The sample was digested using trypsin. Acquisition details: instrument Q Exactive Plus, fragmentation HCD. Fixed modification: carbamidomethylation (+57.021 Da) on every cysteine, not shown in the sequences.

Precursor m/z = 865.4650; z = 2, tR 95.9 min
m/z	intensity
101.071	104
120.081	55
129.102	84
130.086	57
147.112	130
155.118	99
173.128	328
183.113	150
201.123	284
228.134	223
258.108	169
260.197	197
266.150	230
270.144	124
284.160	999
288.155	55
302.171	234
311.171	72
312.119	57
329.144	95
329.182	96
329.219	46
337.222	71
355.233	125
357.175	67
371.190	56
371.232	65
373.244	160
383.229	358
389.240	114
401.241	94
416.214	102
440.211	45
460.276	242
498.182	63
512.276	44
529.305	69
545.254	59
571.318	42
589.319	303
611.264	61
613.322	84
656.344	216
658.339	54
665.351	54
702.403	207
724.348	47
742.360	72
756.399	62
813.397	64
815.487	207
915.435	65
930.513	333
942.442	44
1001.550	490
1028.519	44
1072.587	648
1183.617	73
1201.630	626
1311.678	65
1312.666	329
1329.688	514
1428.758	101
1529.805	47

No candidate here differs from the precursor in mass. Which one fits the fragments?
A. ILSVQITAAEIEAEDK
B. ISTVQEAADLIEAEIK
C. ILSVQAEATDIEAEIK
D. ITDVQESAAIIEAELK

Final answer: B, ISTVQEAADLIEAEIK.

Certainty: 99%
Peak annotations: 101.071 is imm Q, 129.102 is y1-H2O, 130.086 is y1-NH3, 147.112 is y1, 173.128 is a2, 183.113 is b2-H2O, 201.123 is b2, 228.134 is VQ internal, 258.108 is QE internal, 260.197 is y2, 270.144 is STV-H2O internal, 284.160 is b3-H2O, 288.155 is STV internal, 302.171 is b3, 311.171 is TVQ-H2O internal, 329.144 is QEA internal, 329.182 is TVQ internal, 357.175 is VQE internal, 371.190 is AADL internal, 371.232 is y3-H2O, 373.244 is a4, 383.229 is b4-H2O, 389.240 is y3, 401.241 is b4, 416.214 is STVQ internal, 460.276 is y4, 512.276 is b5-NH3, 589.319 is y5, 656.344 is y12-H2O^2, 658.339 is b6, 665.351 is y12^2, 702.403 is y6, 756.399 is y14-H2O^2, 815.487 is y7, 915.435 is b9, 930.513 is y8, 1001.550 is y9, 1028.519 is b10, 1072.587 is y10, 1183.617 is y11-H2O, 1201.630 is y11, 1311.678 is y12-H2O, 1312.666 is y12-NH3, 1329.688 is y12, 1428.758 is y13, 1529.805 is y14